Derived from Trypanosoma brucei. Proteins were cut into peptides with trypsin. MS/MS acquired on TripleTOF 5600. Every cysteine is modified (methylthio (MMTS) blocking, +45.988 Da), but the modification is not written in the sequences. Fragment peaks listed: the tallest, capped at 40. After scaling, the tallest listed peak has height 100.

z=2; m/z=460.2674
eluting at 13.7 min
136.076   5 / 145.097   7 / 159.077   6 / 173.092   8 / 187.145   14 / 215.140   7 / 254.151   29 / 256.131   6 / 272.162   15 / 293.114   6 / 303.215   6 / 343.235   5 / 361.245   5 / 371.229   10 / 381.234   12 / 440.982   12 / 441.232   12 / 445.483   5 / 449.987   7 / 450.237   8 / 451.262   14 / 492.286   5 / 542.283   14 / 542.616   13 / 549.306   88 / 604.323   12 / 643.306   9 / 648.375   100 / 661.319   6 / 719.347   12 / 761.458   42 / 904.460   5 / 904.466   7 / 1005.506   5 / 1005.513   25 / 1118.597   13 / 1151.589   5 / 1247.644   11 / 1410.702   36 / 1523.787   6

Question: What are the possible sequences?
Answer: GTIVGMTLK, firm

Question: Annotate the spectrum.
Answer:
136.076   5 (?) / 145.097   7 (?) / 159.077   6 (b2) / 173.092   8 (?) / 187.145   14 (TI-CO internal) / 215.140   7 (TI internal) / 254.151   29 (b3-H2O) / 256.131   6 (?) / 272.162   15 (b3) / 293.114   6 (?) / 303.215   6 (?) / 343.235   5 (y3-H2O) / 361.245   5 (y3) / 371.229   10 (b4) / 381.234   12 (y7^2+) / 440.982   12 (?) / 441.232   12 (?) / 445.483   5 (?) / 449.987   7 (?) / 450.237   8 (?) / 451.262   14 (p-H2O^2+) / 492.286   5 (y4) / 542.283   14 (?) / 542.616   13 (?) / 549.306   88 (y5) / 604.323   12 (?) / 643.306   9 (?) / 648.375   100 (y6) / 661.319   6 (?) / 719.347   12 (?) / 761.458   42 (y7) / 904.460   5 (?) / 904.466   7 (?) / 1005.506   5 (?) / 1005.513   25 (?) / 1118.597   13 (?) / 1151.589   5 (?) / 1247.644   11 (?) / 1410.702   36 (?) / 1523.787   6 (?)